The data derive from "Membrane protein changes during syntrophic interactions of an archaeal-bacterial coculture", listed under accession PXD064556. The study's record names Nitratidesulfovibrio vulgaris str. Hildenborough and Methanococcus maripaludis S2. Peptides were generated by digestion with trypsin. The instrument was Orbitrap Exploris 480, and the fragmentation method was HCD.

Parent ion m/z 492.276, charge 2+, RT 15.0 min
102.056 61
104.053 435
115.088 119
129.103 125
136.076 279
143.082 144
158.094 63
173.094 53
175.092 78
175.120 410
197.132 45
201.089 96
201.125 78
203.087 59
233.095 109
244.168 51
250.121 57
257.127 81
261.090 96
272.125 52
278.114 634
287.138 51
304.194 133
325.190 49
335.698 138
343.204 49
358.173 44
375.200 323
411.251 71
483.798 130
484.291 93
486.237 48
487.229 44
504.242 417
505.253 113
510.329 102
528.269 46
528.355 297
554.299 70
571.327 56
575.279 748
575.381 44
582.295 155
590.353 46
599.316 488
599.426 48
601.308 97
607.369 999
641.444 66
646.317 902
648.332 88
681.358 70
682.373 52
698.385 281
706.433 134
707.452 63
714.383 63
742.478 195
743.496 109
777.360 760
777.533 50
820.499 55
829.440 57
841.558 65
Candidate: YNVPVHVR - high
Elemental formula: C45H70N14O11
Monoisotopic mass: 982.5348 Da
Matched intensity: 25%
Bond coverage: 4 of 7
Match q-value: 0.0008
Protein's organism: Nitratidesulfovibrio vulgaris
Observed mass: 982.537 Da
Fragment annotation:
Y immonium 136.076
y(1)-NH3 158.094
y(1) 175.120
a(2) 250.121
b(2)-NH3 261.090
b(2) 278.114
y(3) 411.251
y(5) 607.369
y(6) 706.433
Probable second peptide in the scan: VDKANAVMAAEAER (3+, m/z 492.25): y(3) 375.200, y(4) 504.242, y(5) 575.279, b(6) 599.316, y(6) 646.317, b(7) 698.385, y(7) 777.360